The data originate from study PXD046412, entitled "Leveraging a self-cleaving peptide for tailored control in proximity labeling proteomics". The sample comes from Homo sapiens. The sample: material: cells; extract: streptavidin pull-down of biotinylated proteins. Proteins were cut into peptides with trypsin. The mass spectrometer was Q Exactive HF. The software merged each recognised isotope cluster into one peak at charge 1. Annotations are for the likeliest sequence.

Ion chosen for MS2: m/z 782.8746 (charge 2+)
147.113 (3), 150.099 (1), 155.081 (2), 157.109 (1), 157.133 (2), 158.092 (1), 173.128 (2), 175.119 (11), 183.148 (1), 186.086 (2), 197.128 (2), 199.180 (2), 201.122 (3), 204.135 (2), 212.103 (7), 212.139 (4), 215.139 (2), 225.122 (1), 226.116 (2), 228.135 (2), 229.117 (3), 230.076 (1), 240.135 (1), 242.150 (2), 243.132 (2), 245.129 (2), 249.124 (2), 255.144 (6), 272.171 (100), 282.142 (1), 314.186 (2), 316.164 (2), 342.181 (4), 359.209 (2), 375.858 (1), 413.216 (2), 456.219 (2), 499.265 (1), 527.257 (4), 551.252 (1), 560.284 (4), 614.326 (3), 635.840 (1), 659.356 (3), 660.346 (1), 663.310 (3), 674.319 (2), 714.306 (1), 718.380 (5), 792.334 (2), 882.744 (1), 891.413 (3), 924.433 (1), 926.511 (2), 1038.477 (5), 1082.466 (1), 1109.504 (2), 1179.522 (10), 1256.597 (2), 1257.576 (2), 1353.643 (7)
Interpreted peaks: 175.12 (y1 +R), 272.17 (y2 +P), 663.31 (y5 +FED), 891.41 (y7 +VE), 1038.48 (y8 +F), 1256.60 (y10 +FA), 1353.64 (y11 +P), 212.10 (b3 +GGP), 456.22 (b5 +PF), 527.26 (b6 +A), 674.32 (b7 +F), 157.11 (y1-H2O), 158.09 (y1-NH3), 255.14 (y2-NH3), 499.27 (a6), 155.08 (GP internal), 201.12 (VE-CO internal), 229.12 (VE internal), 245.13 (PF internal), 316.16 (PFA internal), 342.18 (PPF internal), 413.22 (PPFA internal), 560.28 (PPFAF internal), 659.36 (PPFAFV internal)
Candidate: GGPPFAFVEFEDPR 0.99
Modified residues: none; Elemental formula: C74H101N17O21; Calculated monoisotopic mass: 1563.7358 Da; Intensity explained: 70%; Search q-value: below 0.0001; Protein: Serine/arginine-rich splicing factor 1 (SRSF1, Q07955); Residues: 52-65; Stretches of unproven order: G1-P3, V8-E9, F10-D12